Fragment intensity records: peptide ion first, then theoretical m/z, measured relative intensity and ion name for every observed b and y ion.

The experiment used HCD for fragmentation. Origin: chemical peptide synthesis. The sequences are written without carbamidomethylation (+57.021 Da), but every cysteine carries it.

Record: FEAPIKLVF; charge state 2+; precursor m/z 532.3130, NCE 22
> (277.118, 100) (b2)
> (787.508, 56) (y7)
> (716.471, 47) (y6)
> (348.155, 46) (b3)
> (166.086, 44) (y1)
> (898.540, 27) (b8)
> (394.257, 18) (y7^2+)
> (449.773, 17) (b8^2+)
> (799.471, 16) (b7)
> (358.739, 9) (y6^2+)
> (265.155, 7) (y2)
> (400.239, 7) (b7^2+)
> (506.334, 4) (y4)
> (916.550, 4) (y8)
> (558.292, 2) (b5)
> (619.418, 2) (y5)
> (686.387, 2) (b6)

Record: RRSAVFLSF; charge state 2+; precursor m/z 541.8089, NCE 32
> (166.086, 100) (y1)
> (253.118, 79) (y2)
> (415.753, 68) (b7^2+)
> (359.211, 59) (b6^2+)
> (459.269, 52) (b8^2+)
> (717.415, 18) (b6)
> (830.500, 12) (b7)
> (285.677, 11) (b5^2+)
> (366.202, 7) (y3)
> (570.347, 7) (b5)
> (313.210, 5) (b2)
> (513.271, 4) (y4)

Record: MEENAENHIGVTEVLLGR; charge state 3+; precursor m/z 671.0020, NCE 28
> (875.958, 100) (y16^2+)
> (940.479, 53) (y17^2+)
> (943.557, 51) (y9)
> (261.090, 46) (b2)
> (811.436, 40) (y15^2+)
> (787.467, 27) (y7)
> (458.309, 18) (y4)
> (754.415, 17) (y14^2+)
> (557.377, 16) (y5)
> (718.896, 15) (y13^2+)
> (1056.641, 13) (y10)
> (686.420, 12) (y6)
> (345.224, 10) (y3)
> (390.133, 10) (b3)
> (654.375, 9) (y12^2+)
> (232.140, 8) (y2)
> (597.354, 8) (y11^2+)
> (478.182, 7) (b8^2+)
> (886.536, 5) (y8)
> (955.357, 5) (b8)
> (504.176, 4) (b4)
> (563.235, 4) (b10^2+)
> (575.213, 4) (b5)
> (175.119, 3) (y1)
> (394.237, 3) (y7^2+)
> (534.724, 3) (b9^2+)
> (663.293, 3) (b12^2+)
> (1125.463, 3) (b10)
> (1193.700, 2) (y11)
> (1224.531, 2) (b11)
> (612.769, 1) (b11^2+)
> (727.814, 1) (b13^2+)
> (1307.743, 1) (y12)

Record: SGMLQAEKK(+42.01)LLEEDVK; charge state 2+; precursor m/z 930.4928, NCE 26
> (246.181, 100) (y2)
> (1015.567, 69) (y8)
> (1614.804, 67) (b14)
> (1343.742, 64) (y11)
> (276.101, 53) (b3)
> (807.906, 47) (b14^2+)
> (792.946, 46) (y13^2+)
> (619.293, 45) (y5)
> (736.404, 42) (y12^2+)
> (1128.608, 42) (b10)
> (490.251, 41) (y4)
> (1241.692, 41) (b11)
> (1272.705, 39) (y10)
> (845.461, 37) (y7)
> (1143.662, 37) (y9)
> (732.377, 34) (y6)
> (147.113, 32) (y1)
> (361.208, 28) (y3)
> (389.185, 27) (b4)
> (1471.800, 26) (y12)
> (1370.735, 22) (b12)
> (685.871, 19) (b12^2+)
> (717.324, 18) (b7)
> (588.281, 17) (b6)
> (858.466, 17) (y14^2+)
> (517.244, 14) (b5)
> (621.350, 13) (b11^2+)
> (750.392, 13) (b13^2+)
> (564.808, 12) (b10^2+)
> (857.440, 11) (b15^2+)
> (1713.873, 10) (b15)
> (508.266, 3) (b9^2+)
> (672.374, 3) (y11^2+)
> (886.977, 3) (y15^2+)
> (1584.884, 3) (y13)

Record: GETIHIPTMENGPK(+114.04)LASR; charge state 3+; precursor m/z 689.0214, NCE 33
> (651.346, 100) (b6)
> (393.235, 63) (y6^2+)
> (785.463, 56) (y6)
> (446.272, 51) (y4)
> (538.262, 49) (b5)
> (842.484, 39) (y7)
> (956.527, 36) (y8)
> (333.188, 35) (y3)
> (421.746, 35) (y7^2+)
> (175.119, 28) (y1)
> (849.446, 23) (b8)
> (288.119, 22) (b3)
> (707.859, 20) (y12^2+)
> (1085.570, 20) (y9)
> (1414.711, 20) (y12)
> (262.151, 18) (y2)
> (187.071, 17) (b2)
> (1109.530, 11) (b10)
> (1216.610, 11) (y10)
> (980.487, 9) (b9)
> (1280.594, 8) (b12)

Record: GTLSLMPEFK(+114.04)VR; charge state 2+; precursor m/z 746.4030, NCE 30
> (889.489, 100) (y6)
> (1020.530, 34) (y7)
> (1133.614, 9) (y8)
> (445.248, 8) (y6^2+)
> (1220.646, 8) (y9)
> (359.193, 5) (b4)
> (663.394, 4) (y4)
> (175.119, 3) (y1)
> (510.768, 3) (y7^2+)
> (792.436, 3) (y5)
> (603.317, 2) (b6)
> (717.892, 2) (y11^2+)
> (159.076, 1) (b2)
> (272.160, 1) (b3)
> (516.325, 1) (y3)

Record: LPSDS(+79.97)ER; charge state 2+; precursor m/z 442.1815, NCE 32
> (385.639, 100) (y6^2+)
> (673.219, 30) (y5)
> (304.162, 20) (y2)
> (770.272, 19) (y6)
> (175.119, 16) (y1)
> (211.144, 8) (b2)
> (471.160, 4) (y3)
> (586.187, 4) (y4)

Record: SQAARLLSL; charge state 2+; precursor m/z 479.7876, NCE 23
> (743.477, 100) (y7)
> (216.098, 47) (b2)
> (740.441, 44) (b7)
> (219.134, 36) (y2)
> (672.440, 19) (y6)
> (827.473, 13) (b8)
> (414.240, 10) (b8^2+)
> (287.135, 9) (b3)
> (132.102, 8) (y1)
> (627.357, 8) (b6)
> (370.724, 5) (b7^2+)
> (601.403, 4) (y5)
> (314.182, 3) (b6^2+)
> (436.272, 3) (y8^2+)
> (514.273, 3) (b5)
> (332.218, 2) (y3)

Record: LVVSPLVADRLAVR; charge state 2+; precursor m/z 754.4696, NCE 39
> (213.160, 100) (b2)
> (175.119, 54) (y1)
> (555.343, 29) (y10^2+)
> (648.393, 24) (y12^2+)
> (598.859, 23) (y11^2+)
> (614.410, 23) (y5)
> (458.309, 16) (y4)
> (312.228, 14) (b3)
> (697.928, 10) (y13^2+)
> (1109.679, 10) (y10)
> (1196.711, 6) (y11)
> (345.224, 5) (y3)
> (399.260, 5) (b4)
> (1050.631, 5) (b10)
> (1295.779, 4) (y12)
> (1333.820, 4) (b13)
> (274.187, 3) (y2)
> (450.275, 3) (y8^2+)
> (800.474, 3) (y7)
> (1234.752, 3) (b12)
> (400.741, 2) (y7^2+)
> (506.817, 2) (y9^2+)
> (899.542, 2) (y8)
> (1012.626, 2) (y9)
> (729.437, 1) (y6)

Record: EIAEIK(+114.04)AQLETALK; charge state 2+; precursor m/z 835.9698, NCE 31
> (873.504, 100) (y8)
> (1115.642, 79) (y9)
> (443.214, 49) (b4)
> (614.867, 34) (y10^2+)
> (243.134, 31) (b2)
> (802.467, 31) (y7)
> (1228.726, 31) (y10)
> (314.171, 29) (b3)
> (714.906, 27) (y12^2+)
> (674.408, 25) (y6)
> (432.282, 23) (y4)
> (558.325, 22) (y9^2+)
> (556.298, 21) (b5)
> (561.324, 21) (y5)
> (147.113, 16) (y1)
> (260.197, 14) (y2)
> (1357.769, 14) (y11)
> (331.234, 12) (y3)
> (798.436, 12) (b6)
> (1428.806, 12) (y12)
> (679.388, 7) (y11^2+)
> (771.448, 5) (y13^2+)
> (869.473, 4) (b7)
> (997.531, 4) (b8)
> (1110.615, 2) (b9)
> (1340.706, 2) (b11)
> (1239.658, 1) (b10)
> (1524.827, 1) (b13)